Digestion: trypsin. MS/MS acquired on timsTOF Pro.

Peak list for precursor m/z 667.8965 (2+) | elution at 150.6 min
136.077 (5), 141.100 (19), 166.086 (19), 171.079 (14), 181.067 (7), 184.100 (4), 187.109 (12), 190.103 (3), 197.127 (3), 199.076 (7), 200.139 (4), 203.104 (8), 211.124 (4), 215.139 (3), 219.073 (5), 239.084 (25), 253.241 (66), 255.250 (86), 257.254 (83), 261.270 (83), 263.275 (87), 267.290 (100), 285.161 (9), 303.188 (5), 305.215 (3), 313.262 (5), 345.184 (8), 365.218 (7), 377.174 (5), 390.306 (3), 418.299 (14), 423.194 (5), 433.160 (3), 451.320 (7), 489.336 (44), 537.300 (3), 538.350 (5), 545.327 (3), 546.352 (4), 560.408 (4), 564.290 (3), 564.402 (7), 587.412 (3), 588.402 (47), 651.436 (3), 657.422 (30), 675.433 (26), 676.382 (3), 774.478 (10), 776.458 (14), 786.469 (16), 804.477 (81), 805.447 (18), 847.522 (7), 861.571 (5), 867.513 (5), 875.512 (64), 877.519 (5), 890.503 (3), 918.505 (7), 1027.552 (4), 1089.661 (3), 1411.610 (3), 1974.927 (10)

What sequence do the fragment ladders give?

Precursor m/z = 667.8965, charge = 2+, neutral mass = 1333.778 Da.

b series, N-terminal residue first, counted from a proton (1.007):
b1 418.299: +417.292 = L/I with the terminal +304.21
b2 489.336: +71.037 = A
b3 588.402: +99.066 = V
b4 675.433: +87.031 = S
b5 804.477: +129.044 = E
b6 875.512: +71.035 = A
b8 1089.661: +214.149 = a gap, perhaps L/I + T
Delta mass, final b ion to full peptide (MH+ minus water): 227.11 = a gap, perhaps L/I + N, or Q + V

Sequence with mass gaps: (tmtpro)-LAVSEA[214.149 Da][227.11 Da]. L stands for leucine or isoleucine, which have the same mass.

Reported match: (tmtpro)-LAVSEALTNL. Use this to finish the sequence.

214.149 = LT (calculated 214.132)
227.11 = NL (calculated 227.127)
The peptide's calculated mass is 1333.778 Da.

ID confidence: near certain
Explained peaks:
- 305.215: cleaved tag
- 390.306: a1
- 418.299: b1
- 489.336: b2
- 560.408: a3
- 588.402: b3
- 657.422: b4-H2O
- 675.433: b4
- 786.469: b5-H2O
- 804.477: b5
- 847.522: a6
- 875.512: b6
- 1089.661: b8